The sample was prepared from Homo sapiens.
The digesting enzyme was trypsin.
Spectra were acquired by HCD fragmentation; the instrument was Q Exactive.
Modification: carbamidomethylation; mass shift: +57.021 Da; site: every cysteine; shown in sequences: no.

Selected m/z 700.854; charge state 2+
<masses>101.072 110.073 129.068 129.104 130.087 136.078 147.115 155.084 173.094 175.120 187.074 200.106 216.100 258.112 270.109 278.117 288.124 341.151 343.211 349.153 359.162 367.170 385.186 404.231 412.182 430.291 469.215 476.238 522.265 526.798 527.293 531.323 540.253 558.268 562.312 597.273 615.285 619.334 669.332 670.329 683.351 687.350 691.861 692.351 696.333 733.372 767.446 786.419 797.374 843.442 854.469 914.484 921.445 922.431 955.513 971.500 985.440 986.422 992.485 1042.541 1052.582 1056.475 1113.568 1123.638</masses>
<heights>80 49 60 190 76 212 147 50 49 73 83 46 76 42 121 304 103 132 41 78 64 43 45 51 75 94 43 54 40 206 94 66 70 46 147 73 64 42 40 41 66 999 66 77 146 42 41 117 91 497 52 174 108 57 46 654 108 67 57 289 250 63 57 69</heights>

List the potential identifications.
GETAAGAGVPGEATGR (very strong)

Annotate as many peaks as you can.
| m/z | ion |
|---|---|
| 101.072 | int AG-CO |
| 129.068 | int AG |
| 155.084 | int PG |
| 173.094 | int TA |
| 175.120 | y1 |
| 187.074 | b2 |
| 200.106 | int AAG |
| 258.112 | int GEA |
| 270.109 | b3-H2O |
| 288.124 | b3 |
| 341.151 | b4-H2O |
| 359.162 | b4 |
| 404.231 | y4 |
| 412.182 | b5-H2O |
| 469.215 | b6-H2O |
| 540.253 | b7-H2O |
| 558.268 | b7 |
| 597.273 | b8-H2O |
| 615.285 | b8 |
| 669.332 | y7-H2O |
| 670.329 | y7-NH3 |
| 687.350 | y7 |
| 696.333 | b9-H2O |
| 786.419 | y8 |
| 843.442 | y9 |
| 914.484 | y10 |
| 971.500 | y11 |
| 1042.541 | y12 |
| 1113.568 | y13 |
Likely interfering peptide: YNAPTSHVTPSVK, 2+, precursor 700.87. Ions: y1 147.115, b2 278.117, b3 349.153, y5 531.323, y7 767.446, y10 1052.582